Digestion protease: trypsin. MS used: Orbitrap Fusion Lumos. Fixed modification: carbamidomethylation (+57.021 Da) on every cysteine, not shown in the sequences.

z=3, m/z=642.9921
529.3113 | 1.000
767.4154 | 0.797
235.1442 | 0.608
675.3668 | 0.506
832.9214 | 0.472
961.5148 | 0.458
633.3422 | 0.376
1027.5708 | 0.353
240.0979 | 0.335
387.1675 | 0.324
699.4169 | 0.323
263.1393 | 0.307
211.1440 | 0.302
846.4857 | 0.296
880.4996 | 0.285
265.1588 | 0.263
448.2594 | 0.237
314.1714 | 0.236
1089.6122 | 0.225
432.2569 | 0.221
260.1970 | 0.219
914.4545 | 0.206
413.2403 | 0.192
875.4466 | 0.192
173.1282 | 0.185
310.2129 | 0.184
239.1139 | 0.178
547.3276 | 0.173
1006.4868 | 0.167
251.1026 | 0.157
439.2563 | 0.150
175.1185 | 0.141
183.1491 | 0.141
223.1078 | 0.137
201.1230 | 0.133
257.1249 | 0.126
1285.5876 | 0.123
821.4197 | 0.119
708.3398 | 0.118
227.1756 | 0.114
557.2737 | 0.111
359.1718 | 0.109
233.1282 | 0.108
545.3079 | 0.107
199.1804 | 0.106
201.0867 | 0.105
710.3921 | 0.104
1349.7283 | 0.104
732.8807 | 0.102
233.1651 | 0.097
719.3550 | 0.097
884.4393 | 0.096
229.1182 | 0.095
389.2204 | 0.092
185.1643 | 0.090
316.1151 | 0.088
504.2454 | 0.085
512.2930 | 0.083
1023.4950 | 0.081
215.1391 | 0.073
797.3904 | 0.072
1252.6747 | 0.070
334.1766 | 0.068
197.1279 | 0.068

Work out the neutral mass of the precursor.
The expression (m/z − 1.00728) × 3 evaluates to 1925.954 Da.

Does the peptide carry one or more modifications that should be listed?
Yep: deamidation on N9.

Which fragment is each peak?
y1 +R (175.1185) | y4 +SIG (432.2569) | y5 +P (529.3113) | y5^2+ (265.1588) | y7 +GL (699.4169) | y8 +F (846.4857) | y9 +N(+0.98) (961.5148) | y10 +K (1089.6122) | y10^2+ (545.3079) | y11 +Y (1252.6747) | y12 +P (1349.7283) | y12^2+ (675.3668) | y13^2+ +D (732.8807) | y15^2+ +AE (832.9214) | y16^2+ +Y (914.4545) | b2 +VY (263.1393) | b3 +A (334.1766) | b11 (1285.5876) | a2 (235.1442) | internal SI-CO (173.1282) | internal LP-CO (183.1491) | internal AE (201.0867) | internal SI (201.1230) | internal LP (211.1440) | internal AED (316.1151) | internal PYK (389.2204) | internal DPYK (504.2454) | internal PYKN(+0.98)FG (708.3398)

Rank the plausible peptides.
VYAEDPYKN(+0.98)FGLPSIGR
ID confidence: confident, 99%

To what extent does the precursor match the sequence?
The error is +1.1 ppm, given a calculated m/z of 642.9914.

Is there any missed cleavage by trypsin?
Missed sites: 1, after K8.